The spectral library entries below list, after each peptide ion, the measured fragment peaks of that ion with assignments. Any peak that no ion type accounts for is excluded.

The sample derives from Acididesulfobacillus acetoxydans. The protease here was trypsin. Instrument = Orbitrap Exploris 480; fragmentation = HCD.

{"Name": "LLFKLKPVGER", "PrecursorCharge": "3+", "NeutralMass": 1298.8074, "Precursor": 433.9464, "peaks": [[102.056, 15, "E immonium"], [120.082, 23, "F immonium"], [129.115, 8, "R immonium"], [175.120, 27, "y1"], [199.181, 63, "a2"], [227.175, 18, "b2"], [242.190, 10, "KL internal"], [276.171, 20, "FK internal"], [279.159, 30, "y5 2+"], [358.557, 10, "y9 3+"], [361.185, 24, "y3"], [389.259, 17, "LFK internal"], [396.252, 11, "y10 3+"], [460.255, 13, "y4"], [463.796, 35, "y8 2+"], [502.344, 10, "b4"], [517.353, 8, "FKLK internal"], [537.330, 85, "y9 2+"], [557.307, 100, "y5"], [593.872, 38, "y10 2+"], [685.401, 32, "y6"], [798.489, 51, "y7"]]}
Conf.: 99%

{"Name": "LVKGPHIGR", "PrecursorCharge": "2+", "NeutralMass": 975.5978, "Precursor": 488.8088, "peaks": [[110.073, 3, "H immonium"], [112.088, 2, "R-NH3 immonium"], [171.116, 1, "IG internal"], [175.120, 8, "y1"], [185.166, 39, "a2"], [186.126, 2, "KG internal"], [213.161, 9, "b2"], [228.174, 6, "VK internal"], [232.143, 5, "y2"], [235.122, 2, "PH internal"], [290.176, 6, "y5 2+"], [318.683, 10, "y6 2+"], [345.229, 5, "y3"], [374.220, 10, "y7-NH3 2+"], [380.267, 2, "b4-H2O"], [382.732, 94, "y7 2+"], [398.283, 6, "b4"], [432.267, 22, "y8 2+"], [479.809, 2, "p-H2O 2+"], [482.290, 3, "y4"], [579.339, 29, "y5"], [619.338, 3, "y6-NH3"], [636.361, 100, "y6"], [745.481, 2, "b7"], [747.443, 3, "y7-NH3"], [764.457, 64, "y7"], [863.540, 5, "y8"]]}
Conf.: 99%

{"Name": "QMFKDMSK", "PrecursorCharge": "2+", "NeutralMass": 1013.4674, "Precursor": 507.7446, "peaks": [[101.071, 10, "a1"], [104.054, 6, "M immonium"], [120.081, 28, "F immonium"], [129.103, 62, "y1-H2O"], [130.087, 21, "y1-NH3"], [147.114, 29, "y1"], [216.135, 10, "y2-H2O"], [232.113, 12, "a2"], [234.146, 23, "y2"], [242.097, 12, "b2-H2O"], [243.082, 4, "b2-NH3"], [260.108, 5, "b2"], [276.172, 8, "FK internal"], [365.187, 20, "y3"], [378.193, 10, "y6 2+"], [391.200, 6, "FKD internal"], [462.204, 5, "y4-H2O"], [480.214, 26, "y4"], [498.737, 63, "p-H2O 2+"], [499.234, 100, "p-NH3 2+"], [522.245, 5, "MFKD internal"], [608.309, 21, "y5"], [632.290, 10, "b5-H2O"], [633.275, 23, "b5-NH3"], [737.370, 4, "y6-H2O"], [755.380, 43, "y6"], [763.333, 4, "b6-H2O"], [764.318, 8, "b6-NH3"], [850.367, 5, "b7-H2O"], [868.379, 5, "b7"], [886.416, 8, "y7"]]}
Conf.: 99%

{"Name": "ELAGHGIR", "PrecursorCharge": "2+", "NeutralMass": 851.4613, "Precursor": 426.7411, "peaks": [[102.056, 10, "a1"], [110.072, 11, "H immonium"], [112.088, 1, "R-NH3 immonium"], [129.067, 3, "AG internal"], [158.094, 2, "y1-NH3"], [167.094, 3, "GH-CO internal"], [175.120, 14, "y1"], [195.088, 4, "GH internal"], [215.140, 60, "a2"], [225.125, 6, "b2-H2O"], [241.647, 24, "y4 2+"], [243.135, 15, "b2"], [266.126, 3, "AGH internal"], [270.158, 20, "y5 2+"], [288.205, 3, "y2"], [296.162, 5, "b3-H2O"], [305.676, 31, "y6 2+"], [323.148, 2, "AGHG internal"], [345.227, 33, "y3"], [362.219, 13, "y7 2+"], [417.735, 57, "p-H2O 2+"], [465.259, 1, "y4-NH3"], [482.286, 17, "y4"], [490.241, 4, "b5-H2O"], [522.279, 2, "y5-NH3"], [539.308, 49, "y5"], [547.268, 4, "b6-H2O"], [593.322, 5, "y6-NH3"], [610.345, 100, "y6"], [660.351, 1, "b7-H2O"], [723.434, 4, "y7"]]}
Conf.: 99%